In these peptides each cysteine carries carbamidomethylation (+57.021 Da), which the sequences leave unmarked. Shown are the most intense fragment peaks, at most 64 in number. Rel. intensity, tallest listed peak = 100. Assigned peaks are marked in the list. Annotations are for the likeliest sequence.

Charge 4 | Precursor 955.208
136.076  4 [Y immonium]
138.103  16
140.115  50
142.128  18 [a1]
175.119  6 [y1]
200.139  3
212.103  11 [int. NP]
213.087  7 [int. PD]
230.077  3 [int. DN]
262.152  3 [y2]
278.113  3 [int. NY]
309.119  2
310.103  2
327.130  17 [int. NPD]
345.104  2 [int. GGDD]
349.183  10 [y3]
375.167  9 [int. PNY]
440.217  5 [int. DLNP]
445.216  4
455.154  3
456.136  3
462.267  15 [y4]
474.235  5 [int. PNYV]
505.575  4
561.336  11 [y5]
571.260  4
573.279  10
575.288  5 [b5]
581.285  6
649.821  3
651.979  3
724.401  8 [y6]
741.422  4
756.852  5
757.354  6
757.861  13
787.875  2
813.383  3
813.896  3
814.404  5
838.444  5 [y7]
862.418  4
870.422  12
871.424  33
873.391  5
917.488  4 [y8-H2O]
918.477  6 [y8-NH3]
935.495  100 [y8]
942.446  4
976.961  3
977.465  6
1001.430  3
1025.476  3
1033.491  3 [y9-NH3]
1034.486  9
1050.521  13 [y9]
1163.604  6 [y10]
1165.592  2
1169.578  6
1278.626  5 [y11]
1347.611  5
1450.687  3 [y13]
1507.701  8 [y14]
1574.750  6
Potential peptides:
#1 [+32.0564]-HGGYQPSDEHK[+32.0564]TDLNPDNLQGGDDLDPNYVLSSR | uncertain
Measured neutral mass: 3816.803 Da

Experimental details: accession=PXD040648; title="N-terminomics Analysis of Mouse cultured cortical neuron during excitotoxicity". Organism of origin: Mus musculus. Sample details: strain: C57BL/6; material: primary cortical neurons (embryonic, 7 days in vitro); medium: neurobasal medium with B27; extract: N-terminal peptide enrichment (TAILS); fraction: fraction 1. Protease for the digest: trypsin. Fragmentation: HCD; instrument: LTQ Orbitrap.